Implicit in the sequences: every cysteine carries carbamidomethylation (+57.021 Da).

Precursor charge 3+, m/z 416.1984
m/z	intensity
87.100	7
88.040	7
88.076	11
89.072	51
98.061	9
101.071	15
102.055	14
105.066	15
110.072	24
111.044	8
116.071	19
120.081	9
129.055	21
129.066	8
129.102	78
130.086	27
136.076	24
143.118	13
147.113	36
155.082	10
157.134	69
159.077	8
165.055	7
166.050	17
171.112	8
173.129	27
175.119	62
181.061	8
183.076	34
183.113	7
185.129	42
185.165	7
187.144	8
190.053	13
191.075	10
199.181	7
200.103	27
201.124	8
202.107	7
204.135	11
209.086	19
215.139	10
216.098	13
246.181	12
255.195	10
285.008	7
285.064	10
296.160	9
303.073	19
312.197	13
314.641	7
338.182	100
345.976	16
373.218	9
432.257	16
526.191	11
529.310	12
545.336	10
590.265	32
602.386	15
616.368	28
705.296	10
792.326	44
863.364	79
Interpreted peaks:
D immonium	88.040
Q immonium	101.071
H immonium	110.072
Y immonium	136.076
y1	175.119
b2-NH3	183.076
b2	200.103
y2	338.182
y4	590.265
y5	705.296
y6	792.326
y7	863.364
Best match: AQALASDHDYR (confidence 0.99)
Formula: C52H79N17O19 | Calculated mass: 1245.5738 Da | Mass error: -0.4 ppm | Explained intensity: 35% | Bond coverage: 7 of 10 | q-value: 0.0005 | Precursor neutral mass: 1245.573 Da | Residues whose order the peaks leave open: A1-Q2, A3-L4, H8-D9

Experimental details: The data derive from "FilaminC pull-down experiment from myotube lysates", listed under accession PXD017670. The study's record names Homo sapiens and Mus musculus. The sample: strain: C2 myotubes; material: myotube lysate pull-down eluate (gel band). Peptides were generated by digestion with trypsin. For these measurements the instrument was Q Exactive. Multiply charged fragments may be listed at their singly charged m/z, since the data were charge-deconvoluted.